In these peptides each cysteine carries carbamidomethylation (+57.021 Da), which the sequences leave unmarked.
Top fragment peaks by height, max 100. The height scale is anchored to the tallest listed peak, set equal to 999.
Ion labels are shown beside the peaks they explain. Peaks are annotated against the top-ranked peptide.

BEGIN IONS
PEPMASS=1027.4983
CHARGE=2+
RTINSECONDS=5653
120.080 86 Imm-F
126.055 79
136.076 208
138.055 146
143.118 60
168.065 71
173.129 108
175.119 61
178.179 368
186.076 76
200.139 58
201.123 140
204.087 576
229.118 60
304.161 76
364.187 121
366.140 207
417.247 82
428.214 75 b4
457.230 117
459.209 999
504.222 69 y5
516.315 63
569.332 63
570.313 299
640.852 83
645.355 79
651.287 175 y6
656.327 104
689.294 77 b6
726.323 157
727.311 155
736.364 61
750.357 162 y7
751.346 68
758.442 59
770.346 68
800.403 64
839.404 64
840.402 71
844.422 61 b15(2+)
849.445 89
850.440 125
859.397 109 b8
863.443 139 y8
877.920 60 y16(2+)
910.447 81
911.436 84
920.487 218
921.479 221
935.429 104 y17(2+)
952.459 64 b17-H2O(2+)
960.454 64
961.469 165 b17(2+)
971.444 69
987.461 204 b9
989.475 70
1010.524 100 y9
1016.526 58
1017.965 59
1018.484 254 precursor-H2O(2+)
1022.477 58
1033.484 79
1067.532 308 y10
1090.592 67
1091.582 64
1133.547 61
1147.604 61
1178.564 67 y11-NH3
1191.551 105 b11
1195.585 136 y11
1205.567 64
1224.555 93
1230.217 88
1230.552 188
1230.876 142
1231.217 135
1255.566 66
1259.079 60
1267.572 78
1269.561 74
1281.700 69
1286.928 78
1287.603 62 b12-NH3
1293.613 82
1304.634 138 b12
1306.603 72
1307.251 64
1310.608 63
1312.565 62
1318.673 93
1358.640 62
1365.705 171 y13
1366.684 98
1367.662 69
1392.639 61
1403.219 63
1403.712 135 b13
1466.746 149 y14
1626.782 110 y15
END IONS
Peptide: LADQCTGLQGFLVFHSFGG, 99%
Modified residues: only the fixed ones
Cleavages seen: 14 of 18
Observed mass: 2052.982 Da
Order taken from the database: L1-A2, G7-L8, S16-F17

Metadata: Digestion protease: trypsin. Data were collected with HCD fragmentation on Orbitrap Fusion Lumos.